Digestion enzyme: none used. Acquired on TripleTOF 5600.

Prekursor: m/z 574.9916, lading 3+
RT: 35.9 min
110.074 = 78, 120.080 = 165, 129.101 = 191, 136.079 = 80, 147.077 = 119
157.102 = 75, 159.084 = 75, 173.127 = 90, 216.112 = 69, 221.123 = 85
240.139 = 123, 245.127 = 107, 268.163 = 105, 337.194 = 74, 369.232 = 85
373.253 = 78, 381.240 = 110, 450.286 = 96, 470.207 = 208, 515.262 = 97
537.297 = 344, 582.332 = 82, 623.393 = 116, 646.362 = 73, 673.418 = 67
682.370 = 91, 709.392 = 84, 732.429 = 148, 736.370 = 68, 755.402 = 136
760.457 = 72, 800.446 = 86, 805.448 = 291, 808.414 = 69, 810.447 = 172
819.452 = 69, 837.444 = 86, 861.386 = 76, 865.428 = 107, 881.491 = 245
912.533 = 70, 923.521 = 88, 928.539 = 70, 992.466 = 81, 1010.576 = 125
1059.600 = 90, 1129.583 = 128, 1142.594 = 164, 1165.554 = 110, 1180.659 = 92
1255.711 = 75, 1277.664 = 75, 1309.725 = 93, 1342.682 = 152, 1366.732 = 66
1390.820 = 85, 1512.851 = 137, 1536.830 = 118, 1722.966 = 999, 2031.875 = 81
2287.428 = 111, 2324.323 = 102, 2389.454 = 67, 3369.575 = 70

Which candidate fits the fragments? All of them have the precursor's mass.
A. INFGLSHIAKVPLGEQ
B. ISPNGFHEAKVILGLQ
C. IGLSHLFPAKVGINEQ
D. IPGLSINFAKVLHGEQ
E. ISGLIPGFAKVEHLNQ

Candidate D. Compare the matched b and y ions: 5 for A, 3 for B, 3 for C, 13 for D and 3 for E.

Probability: 99%
Peak annotations: 110.07: imm H, 120.08: imm F, 147.08: y(1), 268.16: b(3), 381.24: b(4), 450.29: b(5)-H2O, 470.21: y(4), 537.30: y(15) 3+, 582.33: int PGLSIN, 682.37: y(6), 805.45: y(15) 2+, 810.45: y(7), 881.49: y(8), 1010.58: y(9)-H2O, 1142.59: y(10), 1255.71: y(11), 1342.68: y(12), 1390.82: b(13), 1512.85: y(14), 1722.97: parent